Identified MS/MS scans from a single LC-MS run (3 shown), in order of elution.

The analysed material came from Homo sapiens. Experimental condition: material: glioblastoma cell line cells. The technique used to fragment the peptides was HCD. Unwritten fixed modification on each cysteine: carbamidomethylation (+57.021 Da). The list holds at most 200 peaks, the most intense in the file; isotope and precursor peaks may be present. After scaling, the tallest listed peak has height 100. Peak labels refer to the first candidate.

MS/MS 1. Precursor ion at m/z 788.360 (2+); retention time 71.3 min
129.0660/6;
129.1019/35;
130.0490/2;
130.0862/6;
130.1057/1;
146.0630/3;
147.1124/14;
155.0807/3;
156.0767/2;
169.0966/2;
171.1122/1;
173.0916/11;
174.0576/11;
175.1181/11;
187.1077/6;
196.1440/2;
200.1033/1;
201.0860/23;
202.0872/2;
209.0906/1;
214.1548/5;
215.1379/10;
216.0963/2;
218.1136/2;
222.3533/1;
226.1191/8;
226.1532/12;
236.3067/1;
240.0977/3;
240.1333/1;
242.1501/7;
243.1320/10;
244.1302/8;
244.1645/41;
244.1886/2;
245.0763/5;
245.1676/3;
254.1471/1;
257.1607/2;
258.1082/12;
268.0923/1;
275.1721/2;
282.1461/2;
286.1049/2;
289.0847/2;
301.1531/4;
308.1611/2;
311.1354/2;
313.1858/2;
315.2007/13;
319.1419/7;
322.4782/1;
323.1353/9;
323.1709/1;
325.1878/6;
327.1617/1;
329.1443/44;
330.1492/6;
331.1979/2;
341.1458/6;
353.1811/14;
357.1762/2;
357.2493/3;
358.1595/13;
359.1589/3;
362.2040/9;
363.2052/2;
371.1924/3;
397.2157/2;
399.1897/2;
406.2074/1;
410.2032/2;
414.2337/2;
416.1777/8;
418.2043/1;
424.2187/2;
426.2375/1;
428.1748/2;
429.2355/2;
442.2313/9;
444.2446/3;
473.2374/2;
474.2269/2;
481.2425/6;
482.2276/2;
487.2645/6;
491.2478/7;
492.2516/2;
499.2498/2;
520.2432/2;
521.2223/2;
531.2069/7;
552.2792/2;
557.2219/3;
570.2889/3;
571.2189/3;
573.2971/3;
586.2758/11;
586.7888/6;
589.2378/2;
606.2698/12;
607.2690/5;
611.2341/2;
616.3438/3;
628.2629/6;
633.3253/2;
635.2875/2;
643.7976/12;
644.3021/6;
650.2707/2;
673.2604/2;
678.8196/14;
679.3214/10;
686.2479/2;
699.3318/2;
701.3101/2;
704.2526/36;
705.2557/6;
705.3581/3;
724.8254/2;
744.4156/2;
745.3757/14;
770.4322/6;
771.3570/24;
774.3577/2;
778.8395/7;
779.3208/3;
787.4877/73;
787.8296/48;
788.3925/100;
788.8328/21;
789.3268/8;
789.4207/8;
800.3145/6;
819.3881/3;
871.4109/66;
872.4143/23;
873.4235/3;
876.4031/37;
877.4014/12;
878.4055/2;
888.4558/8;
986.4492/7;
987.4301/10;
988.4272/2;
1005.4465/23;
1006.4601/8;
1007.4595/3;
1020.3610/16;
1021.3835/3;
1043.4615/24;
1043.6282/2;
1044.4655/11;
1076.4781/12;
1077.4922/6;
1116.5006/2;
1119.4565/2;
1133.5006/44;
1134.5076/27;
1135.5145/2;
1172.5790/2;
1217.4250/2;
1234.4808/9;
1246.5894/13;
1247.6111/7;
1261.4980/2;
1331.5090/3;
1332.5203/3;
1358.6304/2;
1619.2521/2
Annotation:
| m/z | ion |
|---|---|
| 129.10 | y1-H2O |
| 130.09 | y1-NH3 |
| 130.11 | y1-H2O M+1 |
| 147.11 | y1 |
| 173.09 | a2 |
| 201.09 | b2 |
| 202.09 | b2 M+1 |
| 240.10 | GAE-H2O internal |
| 242.15 | LGA internal |
| 257.16 | y2-H2O |
| 258.11 | GAE internal |
| 275.17 | y2 |
| 301.15 | a3 |
| 311.14 | b3-H2O |
| 329.14 | b3 |
| 330.15 | b3 M+1 |
| 353.18 | EQL-H2O internal |
| 362.20 | y3 |
| 363.21 | y3 M+1 |
| 371.19 | EQL internal |
| 410.20 | y7²⁺ |
| 414.23 | a4 |
| 424.22 | b4-H2O |
| 442.23 | b4 |
| 473.24 | y4-H2O |
| 474.23 | y4-NH3 |
| 481.24 | b5-H2O |
| 482.23 | b5-NH3 |
| 491.25 | y4 |
| 492.25 | y4 M+1 |
| 499.25 | b5 |
| 552.28 | b6-H2O |
| 570.29 | b6 |
| 589.24 | y5-NH3 |
| 606.27 | y5 |
| 607.27 | y5 M+1 |
| 678.82 | y13-H2O²⁺ |
| 679.32 | y13-H2O²⁺ M+1 |
| 699.33 | b7 |
| 819.39 | y7 |
| 876.40 | y8 |
| 877.40 | y8 M+1 |
| 878.41 | y8 M+2 |
| 987.43 | y9-H2O |
| 988.43 | y9-H2O M+1 |
| 1005.45 | y9 |
| 1076.48 | y10 |
| 1116.50 | y11-NH3 |
| 1133.50 | y11 |
| 1134.51 | y11 M+1 |
| 1135.51 | y11 M+2 |
| 1246.59 | y12 |
Putative IDs:
- AEQLGAEGNVDESQK selected as M+1 | 90%
Matched intensity: 34% | Bonds covered: 12 of 14 | Organism: Homo sapiens

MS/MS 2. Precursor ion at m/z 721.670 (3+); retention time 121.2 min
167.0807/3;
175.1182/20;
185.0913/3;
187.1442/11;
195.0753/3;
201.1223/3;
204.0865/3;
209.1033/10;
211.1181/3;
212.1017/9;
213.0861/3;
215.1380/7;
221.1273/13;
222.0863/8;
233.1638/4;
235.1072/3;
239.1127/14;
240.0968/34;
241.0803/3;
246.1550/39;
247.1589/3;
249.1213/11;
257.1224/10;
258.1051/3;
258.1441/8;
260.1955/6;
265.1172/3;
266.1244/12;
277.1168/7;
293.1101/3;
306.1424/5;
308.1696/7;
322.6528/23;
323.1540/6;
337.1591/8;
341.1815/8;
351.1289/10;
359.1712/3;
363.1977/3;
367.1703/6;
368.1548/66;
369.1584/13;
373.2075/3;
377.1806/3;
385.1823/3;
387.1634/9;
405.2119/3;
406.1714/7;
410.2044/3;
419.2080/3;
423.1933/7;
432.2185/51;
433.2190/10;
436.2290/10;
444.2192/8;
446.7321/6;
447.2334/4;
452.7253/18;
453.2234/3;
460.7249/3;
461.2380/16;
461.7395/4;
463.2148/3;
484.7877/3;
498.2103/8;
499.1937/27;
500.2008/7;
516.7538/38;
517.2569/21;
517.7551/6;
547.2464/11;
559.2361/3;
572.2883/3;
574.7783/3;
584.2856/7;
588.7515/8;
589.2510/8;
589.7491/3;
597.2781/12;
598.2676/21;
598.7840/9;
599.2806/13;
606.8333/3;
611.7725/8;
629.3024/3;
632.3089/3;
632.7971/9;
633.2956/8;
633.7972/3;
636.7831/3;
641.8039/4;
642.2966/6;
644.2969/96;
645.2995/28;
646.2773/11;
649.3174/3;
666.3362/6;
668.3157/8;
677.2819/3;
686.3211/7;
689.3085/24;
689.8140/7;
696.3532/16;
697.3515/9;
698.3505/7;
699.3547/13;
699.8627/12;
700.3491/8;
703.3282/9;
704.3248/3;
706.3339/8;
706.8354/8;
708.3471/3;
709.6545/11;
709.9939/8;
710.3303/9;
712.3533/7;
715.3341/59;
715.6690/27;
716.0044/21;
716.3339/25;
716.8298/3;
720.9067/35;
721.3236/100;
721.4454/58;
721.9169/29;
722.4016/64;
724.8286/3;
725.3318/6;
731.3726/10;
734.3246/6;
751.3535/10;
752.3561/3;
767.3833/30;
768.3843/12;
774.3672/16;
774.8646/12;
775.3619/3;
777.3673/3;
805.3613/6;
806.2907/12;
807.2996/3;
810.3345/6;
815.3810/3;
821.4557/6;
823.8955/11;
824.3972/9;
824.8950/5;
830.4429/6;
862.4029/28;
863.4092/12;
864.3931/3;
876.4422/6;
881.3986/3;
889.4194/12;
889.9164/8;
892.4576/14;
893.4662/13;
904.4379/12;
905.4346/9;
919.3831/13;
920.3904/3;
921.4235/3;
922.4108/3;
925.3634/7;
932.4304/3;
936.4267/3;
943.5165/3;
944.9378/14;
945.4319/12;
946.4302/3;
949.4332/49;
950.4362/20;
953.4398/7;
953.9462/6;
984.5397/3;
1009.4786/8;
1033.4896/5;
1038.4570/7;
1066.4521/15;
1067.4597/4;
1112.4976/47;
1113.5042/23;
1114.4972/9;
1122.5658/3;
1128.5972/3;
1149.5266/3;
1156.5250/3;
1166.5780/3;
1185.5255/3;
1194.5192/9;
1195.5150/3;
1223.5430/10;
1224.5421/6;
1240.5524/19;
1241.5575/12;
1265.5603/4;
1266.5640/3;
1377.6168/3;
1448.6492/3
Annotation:
| m/z | ion |
|---|---|
| 175.12 | y1 |
| 185.09 | PD-CO internal |
| 209.10 | AH internal |
| 213.09 | PD internal |
| 235.11 | SF internal |
| 239.11 | b2-H2O |
| 240.10 | b2-NH3 |
| 246.16 | y2 |
| 247.16 | y2 M+1 |
| 257.12 | b2 |
| 258.11 | GEA internal |
| 265.12 | y5-H2O²⁺ |
| 266.12 | HQ internal |
| 306.14 | SFA internal |
| 308.17 | VAH internal |
| 322.65 | y6²⁺ |
| 323.15 | y6²⁺ M+1 |
| 337.16 | AHQ internal |
| 359.17 | QMV internal |
| 367.17 | b3-H2O |
| 368.15 | b3-NH3 |
| 369.16 | b3-NH3 M+1 |
| 385.18 | b3 |
| 423.19 | y8-NH3²⁺ |
| 432.22 | y4 |
| 433.22 | y4 M+1 |
| 436.23 | VAHQ internal |
| 452.73 | b8-H2O²⁺ |
| 453.22 | b8-H2O²⁺ M+1 |
| 498.21 | b4-H2O |
| 499.19 | b4-NH3 |
| 500.20 | b4-NH3 M+1 |
| 516.75 | b9-H2O²⁺ |
| 517.26 | b9-H2O²⁺ M+1 |
| 517.76 | b9-H2O²⁺ M+2 |
| 547.25 | y5 |
| 597.28 | b5-H2O |
| 598.27 | b5-NH3 |
| 611.77 | y11-H2O²⁺ |
| 641.80 | b11-H2O²⁺ |
| 642.30 | b11-NH3²⁺ |
| 644.30 | y6 |
| 645.30 | y6 M+1 |
| 689.31 | y12²⁺ |
| 689.81 | y12²⁺ M+1 |
| 696.35 | b6-H2O |
| 697.35 | b6-H2O M+1 |
| 698.35 | b6-H2O M+2 |
| 715.33 | y7 |
| 716.33 | y7 M+1 |
| 724.83 | y13²⁺ |
| 725.33 | y13²⁺ M+1 |
| 767.38 | b7-H2O |
| 768.38 | b7-H2O M+1 |
| 774.37 | y14²⁺ |
| 774.86 | y14²⁺ M+1 |
| 775.36 | y14²⁺ M+2 |
| 815.38 | y15-NH3²⁺ |
| 823.90 | y15²⁺ |
| 824.40 | y15²⁺ M+1 |
| 824.90 | y15²⁺ M+2 |
| 862.40 | y8 |
| 863.41 | y8 M+1 |
| 889.42 | y16²⁺ |
| 889.92 | y16²⁺ M+1 |
| 904.44 | b8-H2O |
| 905.43 | b8-H2O M+1 |
| 944.94 | y17-NH3²⁺ |
| 945.43 | y17-NH3²⁺ M+1 |
| 949.43 | y9 |
| 950.44 | y9 M+1 |
| 953.44 | y17²⁺ |
| 953.95 | y17²⁺ M+1 |
| 1033.49 | b9-NH3 |
| 1112.50 | y10 |
| 1113.50 | y10 M+1 |
| 1240.55 | y11 |
| 1241.56 | y11 M+1 |
| 1377.62 | y12 |
| 1448.65 | y13 |
Putative IDs:
- QQQMVVAHQYSFAPDGEAR selected as M+1 | 90%
Matched intensity: 55% | Bonds covered: 16 of 18 | Organism: Homo sapiens

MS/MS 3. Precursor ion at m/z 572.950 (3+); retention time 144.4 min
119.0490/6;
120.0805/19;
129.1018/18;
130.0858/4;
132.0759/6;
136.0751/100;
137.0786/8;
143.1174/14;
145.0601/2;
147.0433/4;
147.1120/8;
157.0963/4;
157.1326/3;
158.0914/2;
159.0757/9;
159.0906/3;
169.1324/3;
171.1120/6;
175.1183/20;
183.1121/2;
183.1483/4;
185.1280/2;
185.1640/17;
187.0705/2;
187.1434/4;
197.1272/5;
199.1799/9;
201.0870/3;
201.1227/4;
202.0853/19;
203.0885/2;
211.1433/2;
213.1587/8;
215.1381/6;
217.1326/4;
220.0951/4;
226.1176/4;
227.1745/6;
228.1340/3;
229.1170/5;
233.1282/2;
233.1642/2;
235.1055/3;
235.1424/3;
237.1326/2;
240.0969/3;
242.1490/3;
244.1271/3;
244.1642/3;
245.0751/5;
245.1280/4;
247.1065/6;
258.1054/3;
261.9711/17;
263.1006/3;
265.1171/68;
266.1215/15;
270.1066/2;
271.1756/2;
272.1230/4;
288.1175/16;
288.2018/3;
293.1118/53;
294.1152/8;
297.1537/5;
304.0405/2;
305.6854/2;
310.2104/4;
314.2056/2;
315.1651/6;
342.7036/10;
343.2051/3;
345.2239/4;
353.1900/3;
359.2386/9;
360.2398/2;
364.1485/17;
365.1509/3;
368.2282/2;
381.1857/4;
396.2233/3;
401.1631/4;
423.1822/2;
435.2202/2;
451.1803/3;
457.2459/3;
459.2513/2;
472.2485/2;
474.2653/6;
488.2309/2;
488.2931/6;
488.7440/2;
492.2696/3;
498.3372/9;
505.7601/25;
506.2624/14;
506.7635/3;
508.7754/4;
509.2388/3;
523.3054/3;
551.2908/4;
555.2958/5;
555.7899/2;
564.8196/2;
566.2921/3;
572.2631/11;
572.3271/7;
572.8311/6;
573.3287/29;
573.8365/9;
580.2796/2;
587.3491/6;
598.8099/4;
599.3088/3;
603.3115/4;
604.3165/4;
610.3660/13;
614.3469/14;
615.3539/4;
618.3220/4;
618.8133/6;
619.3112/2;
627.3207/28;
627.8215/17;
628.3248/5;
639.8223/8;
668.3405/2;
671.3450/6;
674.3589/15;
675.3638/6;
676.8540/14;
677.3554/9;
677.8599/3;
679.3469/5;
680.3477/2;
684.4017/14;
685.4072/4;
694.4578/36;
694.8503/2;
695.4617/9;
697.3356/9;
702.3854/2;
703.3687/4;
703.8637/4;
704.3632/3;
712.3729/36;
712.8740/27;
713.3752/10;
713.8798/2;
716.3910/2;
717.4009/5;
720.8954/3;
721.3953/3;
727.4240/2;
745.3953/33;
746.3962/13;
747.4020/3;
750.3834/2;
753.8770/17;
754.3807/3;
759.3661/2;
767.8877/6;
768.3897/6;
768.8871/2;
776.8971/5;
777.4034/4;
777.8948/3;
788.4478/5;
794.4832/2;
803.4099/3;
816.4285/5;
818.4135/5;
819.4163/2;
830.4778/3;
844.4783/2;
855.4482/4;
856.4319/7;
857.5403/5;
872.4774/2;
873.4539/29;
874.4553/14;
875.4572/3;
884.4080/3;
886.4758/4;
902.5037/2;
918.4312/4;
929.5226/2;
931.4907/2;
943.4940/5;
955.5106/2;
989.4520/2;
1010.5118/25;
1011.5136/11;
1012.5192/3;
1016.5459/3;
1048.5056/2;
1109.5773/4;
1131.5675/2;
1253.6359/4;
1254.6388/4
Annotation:
| m/z | ion |
|---|---|
| 129.10 | VG-CO internal |
| 136.08 | immonium Y |
| 137.08 | immonium Y M+1 |
| 143.12 | AV-CO internal |
| 145.06 | GS internal |
| 157.10 | VG internal |
| 157.13 | AI-CO internal |
| 158.09 | y1-NH3 |
| 159.09 | immonium W |
| 171.11 | AV internal |
| 175.12 | y1 |
| 185.13 | AI internal |
| 201.09 | EA internal |
| 226.12 | VGS-H2O internal |
| 228.13 | AVG internal |
| 237.13 | VH internal |
| 244.13 | VGS internal |
| 265.12 | a2 |
| 266.12 | HQ internal |
| 271.18 | y2-NH3 |
| 288.20 | y2 |
| 293.11 | b2 |
| 294.12 | b2 M+1 |
| 315.17 | AVGS internal |
| 359.24 | y3 |
| 360.24 | y3 M+1 |
| 364.15 | b3 |
| 365.15 | b3 M+1 |
| 381.19 | GSVH internal |
| 505.76 | y8²⁺ |
| 506.26 | y8²⁺ M+1 |
| 506.76 | y8²⁺ M+2 |
| 555.30 | y9²⁺ |
| 598.81 | y10²⁺ |
| 599.31 | y10²⁺ M+1 |
| 618.81 | y11-NH3²⁺ |
| 619.31 | y11-NH3²⁺ M+1 |
| 627.32 | y11²⁺ |
| 627.82 | y11²⁺ M+1 |
| 628.32 | y11²⁺ M+2 |
| 668.34 | y12-NH3²⁺ |
| 674.36 | y5 |
| 675.36 | y5 M+1 |
| 676.85 | y12²⁺ |
| 677.36 | y12²⁺ M+1 |
| 677.86 | y12²⁺ M+2 |
| 703.37 | y13-H2O²⁺ |
| 703.86 | y13-H2O²⁺ M+1 |
| 704.36 | y13-H2O²⁺ M+2 |
| 712.37 | y13²⁺ |
| 712.87 | y13²⁺ M+1 |
| 713.38 | y13²⁺ M+2 |
| 713.88 | y13²⁺ M+3 |
| 745.40 | y6 |
| 746.40 | y6 M+1 |
| 747.40 | y6 M+2 |
| 767.89 | y14-H2O²⁺ |
| 768.39 | y14-H2O²⁺ M+1 |
| 768.89 | y14-H2O²⁺ M+2 |
| 776.90 | y14²⁺ |
| 777.40 | y14²⁺ M+1 |
| 855.45 | y7-H2O |
| 856.43 | y7-NH3 |
| 873.45 | y7 |
| 874.46 | y7 M+1 |
| 875.46 | y7 M+2 |
| 1010.51 | y8 |
| 1011.51 | y8 M+1 |
| 1012.52 | y8 M+2 |
| 1109.58 | y9 |
| 1253.64 | y11 |
| 1254.64 | y11 M+1 |
Putative IDs:
- YEAVGSVHQAWEAIR selected as M+1 | 90%
Matched intensity: 55% | Bonds covered: 13 of 14 | Organism: Homo sapiens